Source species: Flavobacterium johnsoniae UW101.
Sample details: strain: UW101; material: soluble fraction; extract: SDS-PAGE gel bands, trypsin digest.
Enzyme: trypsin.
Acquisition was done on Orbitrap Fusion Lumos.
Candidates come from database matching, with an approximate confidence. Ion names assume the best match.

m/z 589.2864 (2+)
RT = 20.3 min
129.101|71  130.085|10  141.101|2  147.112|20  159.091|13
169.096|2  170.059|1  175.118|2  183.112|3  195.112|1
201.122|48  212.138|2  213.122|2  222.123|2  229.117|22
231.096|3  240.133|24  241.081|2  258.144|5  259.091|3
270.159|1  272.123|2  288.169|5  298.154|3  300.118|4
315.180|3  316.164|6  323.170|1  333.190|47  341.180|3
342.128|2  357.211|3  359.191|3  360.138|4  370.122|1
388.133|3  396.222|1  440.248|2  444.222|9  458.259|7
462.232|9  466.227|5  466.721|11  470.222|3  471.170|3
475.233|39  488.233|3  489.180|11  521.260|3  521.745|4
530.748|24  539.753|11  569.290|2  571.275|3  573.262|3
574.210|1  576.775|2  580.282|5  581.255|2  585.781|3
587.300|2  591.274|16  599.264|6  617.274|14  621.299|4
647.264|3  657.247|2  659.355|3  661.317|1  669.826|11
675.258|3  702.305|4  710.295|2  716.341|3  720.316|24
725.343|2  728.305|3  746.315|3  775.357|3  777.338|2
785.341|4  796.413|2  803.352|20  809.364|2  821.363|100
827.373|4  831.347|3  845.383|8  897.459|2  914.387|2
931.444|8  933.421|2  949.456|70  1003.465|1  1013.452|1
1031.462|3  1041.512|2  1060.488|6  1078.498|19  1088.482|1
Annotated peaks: y1-H2O 129.101; y1-NH3 130.085; y1 147.112; imm(W) 159.091; a2 201.122; b2 229.117; int(TE) 231.096; int(EK-H2O) 240.133; int(EE-H2O) 241.081; int(EK) 258.144; int(EE) 259.091; y2-H2O 315.180; y2-NH3 316.164; y2 333.190; int(EKT-H2O) 341.180; int(TEE-H2O) 342.128; b3 357.211; int(EKT) 359.191; int(TEE) 360.138; int(EEE-H2O) 370.122; int(EEE) 388.133; b4-H2O 440.248; y3-H2O 444.222; b4 458.259; y3 462.232; y7-H2O^2 466.227; y7-NH3^2 466.721; y7^2 475.233; int(EKTE) 488.233; int(TEEE) 489.180; y8-H2O^2 530.748; y8^2 539.753; b5-H2O 569.290; y4-H2O 573.262; int(EEEW) 574.210; prec-H2O^2 580.282; b5 587.300; y4 591.274; y5-H2O 702.305; b6 716.341; y5 720.316; y6-H2O 803.352; y6 821.363; b7-H2O 827.373; b7 845.383; y7-H2O 931.444; y7 949.456; a8 1003.465; b8-H2O 1013.452; b8 1031.462; y8-H2O 1060.488; y8 1078.498
Possible sequences:
1) VEKTEEEWK (confidence 0.99)
Elemental formula: C52H80N12O19; Theoretical neutral mass: 1176.5663 Da; Error: -6.8 ppm; Explained intensity: 84%; Bond coverage: 8 of 8; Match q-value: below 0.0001; Protein's organism: Flavobacterium johnsoniae; Neutral mass: 1176.558 Da; Order not fixed by the main ion series: none